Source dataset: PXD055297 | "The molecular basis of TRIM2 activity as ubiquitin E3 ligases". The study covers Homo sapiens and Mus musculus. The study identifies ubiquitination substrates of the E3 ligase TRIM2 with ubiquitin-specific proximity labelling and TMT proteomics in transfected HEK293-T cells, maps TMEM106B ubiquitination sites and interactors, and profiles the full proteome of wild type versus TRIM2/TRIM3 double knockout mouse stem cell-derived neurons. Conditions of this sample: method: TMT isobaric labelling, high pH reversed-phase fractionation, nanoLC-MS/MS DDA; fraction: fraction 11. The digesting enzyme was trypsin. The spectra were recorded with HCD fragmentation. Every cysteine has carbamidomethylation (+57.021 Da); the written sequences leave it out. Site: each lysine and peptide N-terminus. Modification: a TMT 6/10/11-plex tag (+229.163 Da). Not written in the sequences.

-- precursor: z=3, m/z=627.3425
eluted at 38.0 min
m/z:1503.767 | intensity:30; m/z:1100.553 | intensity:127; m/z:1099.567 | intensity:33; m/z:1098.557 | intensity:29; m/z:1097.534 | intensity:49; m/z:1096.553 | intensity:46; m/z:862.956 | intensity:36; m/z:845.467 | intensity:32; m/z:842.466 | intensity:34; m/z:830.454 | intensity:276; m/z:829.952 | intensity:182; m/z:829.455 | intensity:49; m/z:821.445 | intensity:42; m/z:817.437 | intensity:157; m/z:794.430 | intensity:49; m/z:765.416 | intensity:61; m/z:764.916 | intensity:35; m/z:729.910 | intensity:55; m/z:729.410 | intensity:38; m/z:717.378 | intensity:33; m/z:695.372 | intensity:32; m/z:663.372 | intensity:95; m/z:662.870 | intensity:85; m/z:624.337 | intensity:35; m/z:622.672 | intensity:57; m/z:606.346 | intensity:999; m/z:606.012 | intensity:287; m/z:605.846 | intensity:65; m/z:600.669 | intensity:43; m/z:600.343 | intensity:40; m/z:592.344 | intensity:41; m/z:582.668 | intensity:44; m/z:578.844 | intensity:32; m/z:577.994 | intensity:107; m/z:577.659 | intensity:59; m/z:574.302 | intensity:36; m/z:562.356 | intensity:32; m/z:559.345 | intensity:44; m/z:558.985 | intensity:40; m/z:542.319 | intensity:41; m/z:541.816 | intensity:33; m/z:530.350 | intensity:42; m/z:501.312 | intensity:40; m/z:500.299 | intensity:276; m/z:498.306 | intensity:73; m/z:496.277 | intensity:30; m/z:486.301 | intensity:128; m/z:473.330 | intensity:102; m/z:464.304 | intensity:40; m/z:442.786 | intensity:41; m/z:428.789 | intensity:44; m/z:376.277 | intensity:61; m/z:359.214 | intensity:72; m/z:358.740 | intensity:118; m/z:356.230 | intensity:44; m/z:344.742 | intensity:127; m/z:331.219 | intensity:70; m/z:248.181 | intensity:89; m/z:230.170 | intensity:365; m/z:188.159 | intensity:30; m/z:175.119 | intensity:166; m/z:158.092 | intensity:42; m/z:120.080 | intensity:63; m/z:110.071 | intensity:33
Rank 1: EKPADM[Oxidation]QNFGLR
Chance of being right: 0.99
Also possible: none
Mods: oxidation on M6; Chemical formula: C76[13C]8H136N20[15N]2O24S; Bond coverage: 5 of 11; Protein: SWI/SNF complex subunit SMARCC2 (Smarcc2, Q6PDG5); Residues: 567-578; Protein's organism: Mus musculus; Order not fixed by the main ion series: P3-A4, M6-L11
What each peak is: intact tag (230.170), precursor-CH4SO³⁺ (606.012), b5²⁺ (500.299), y1 (175.119), y7-CH4SO (817.437), y10-CH4SO (1100.553), b2²⁺ (358.740), b1 (359.214), a1 (331.219), imm(F) (120.080), y1-NH3 (158.092), b4²⁺ (442.786)